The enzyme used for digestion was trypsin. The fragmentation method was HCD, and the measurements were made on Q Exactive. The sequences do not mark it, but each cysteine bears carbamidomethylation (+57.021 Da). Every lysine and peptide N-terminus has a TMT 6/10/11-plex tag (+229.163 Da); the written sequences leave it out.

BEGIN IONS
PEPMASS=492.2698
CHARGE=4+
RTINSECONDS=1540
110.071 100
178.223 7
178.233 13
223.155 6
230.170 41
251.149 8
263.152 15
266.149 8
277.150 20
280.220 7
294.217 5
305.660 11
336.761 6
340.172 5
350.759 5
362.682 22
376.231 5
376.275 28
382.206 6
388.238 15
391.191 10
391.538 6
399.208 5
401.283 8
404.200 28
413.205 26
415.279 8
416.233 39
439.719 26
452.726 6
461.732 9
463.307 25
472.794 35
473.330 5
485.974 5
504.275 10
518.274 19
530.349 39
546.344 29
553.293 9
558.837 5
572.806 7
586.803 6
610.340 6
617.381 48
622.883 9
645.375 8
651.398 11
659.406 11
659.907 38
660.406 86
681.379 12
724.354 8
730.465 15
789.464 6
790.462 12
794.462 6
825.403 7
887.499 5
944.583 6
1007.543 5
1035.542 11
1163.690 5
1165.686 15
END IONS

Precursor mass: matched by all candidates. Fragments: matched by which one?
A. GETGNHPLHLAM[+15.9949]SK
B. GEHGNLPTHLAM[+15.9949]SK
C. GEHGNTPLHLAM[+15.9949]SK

GEHGNTPLHLAM[+15.9949]SK, listed as C. The counts of b and y ions that match are 13 for A, 15 for B and 18 for C.

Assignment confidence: 0.99
Peak identities:
y1: 376.275
y2: 463.307
y3: 610.340
y4: 681.379
y5: 794.462
b2: 416.233
b3: 553.293
b3++: 277.150
b4++: 305.660
b5: 724.354
b5++: 362.682
b6: 825.403
b6++: 413.205
b7++: 461.732
b8: 1035.542
b8++: 518.274
b9++: 586.803
b9+++: 391.538
y2-H2O++: 223.155
y3-CH4SO: 546.344
y4-CH4SO: 617.381
y5-CH4SO: 730.465
b6-H2O++: 404.200
b7-H2O++: 452.726
a2: 388.238
a8: 1007.543
internal LH: 251.149
immonium H: 110.071
intact tag: 230.170